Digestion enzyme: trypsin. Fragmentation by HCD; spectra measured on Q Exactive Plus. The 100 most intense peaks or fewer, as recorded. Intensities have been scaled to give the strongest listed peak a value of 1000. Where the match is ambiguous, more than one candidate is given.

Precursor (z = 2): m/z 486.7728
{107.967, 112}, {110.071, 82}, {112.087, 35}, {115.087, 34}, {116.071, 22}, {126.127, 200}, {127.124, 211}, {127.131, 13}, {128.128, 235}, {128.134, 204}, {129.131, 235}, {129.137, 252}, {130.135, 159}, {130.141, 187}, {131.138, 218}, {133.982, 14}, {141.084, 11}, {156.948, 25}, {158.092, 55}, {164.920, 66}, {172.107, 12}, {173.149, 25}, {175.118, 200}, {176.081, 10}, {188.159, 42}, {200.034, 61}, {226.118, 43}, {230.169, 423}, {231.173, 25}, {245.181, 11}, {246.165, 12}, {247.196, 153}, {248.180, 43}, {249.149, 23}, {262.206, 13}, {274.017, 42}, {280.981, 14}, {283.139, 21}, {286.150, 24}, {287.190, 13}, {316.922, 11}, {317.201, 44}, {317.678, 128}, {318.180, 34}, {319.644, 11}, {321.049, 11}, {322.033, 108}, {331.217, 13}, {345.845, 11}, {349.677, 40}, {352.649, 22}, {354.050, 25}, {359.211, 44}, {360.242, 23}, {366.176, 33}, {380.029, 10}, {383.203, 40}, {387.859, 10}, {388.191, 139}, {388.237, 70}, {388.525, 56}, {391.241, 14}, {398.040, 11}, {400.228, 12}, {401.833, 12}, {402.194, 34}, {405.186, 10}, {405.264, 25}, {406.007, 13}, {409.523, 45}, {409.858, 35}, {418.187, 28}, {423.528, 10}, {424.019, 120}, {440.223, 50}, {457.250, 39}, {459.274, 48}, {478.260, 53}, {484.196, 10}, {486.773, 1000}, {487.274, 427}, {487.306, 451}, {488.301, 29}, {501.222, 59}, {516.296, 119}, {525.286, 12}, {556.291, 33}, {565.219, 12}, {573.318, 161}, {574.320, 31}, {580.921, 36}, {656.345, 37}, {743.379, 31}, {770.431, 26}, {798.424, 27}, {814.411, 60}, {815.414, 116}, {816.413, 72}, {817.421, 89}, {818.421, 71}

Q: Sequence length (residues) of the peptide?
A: 7 residues long.

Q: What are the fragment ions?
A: 175.118 y1, 400.228 y3, 457.250 y4, 656.345 y6, 317.201 b1, 388.237 b2, 516.296 b3, 573.318 b4, 798.424 b6, 158.092 y1-NH3, 286.150 y2-NH3, 383.203 y3-NH3, 440.223 y4-NH3, 556.291 b4-NH3, 360.242 a2, 770.431 a6, 478.260 parent-NH3(2+), 486.773 parent(2+), 283.139 int QGP, 112.087 immonium R-NH3, 230.169 intact tag, 126.127 tag reporter, 127.124 tag reporter, 127.131 tag reporter, 128.128 tag reporter, 128.134 tag reporter, 129.131 tag reporter, 129.137 tag reporter, 130.135 tag reporter, 130.141 tag reporter, 131.138 tag reporter, 231.173 intact tag iso1, 487.274 parent(2+) iso1, 574.320 b4 iso1

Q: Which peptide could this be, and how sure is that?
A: (+229.16)-SAQGPQR - probable, 90%

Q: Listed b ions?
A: b1, b2, b3, b4 and b6.

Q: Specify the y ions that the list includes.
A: y1, y3, y4 and y6.

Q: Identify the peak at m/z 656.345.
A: That peak, m/z 656.345, is y6: the last 6 residues (AQGPQR), charge 1+.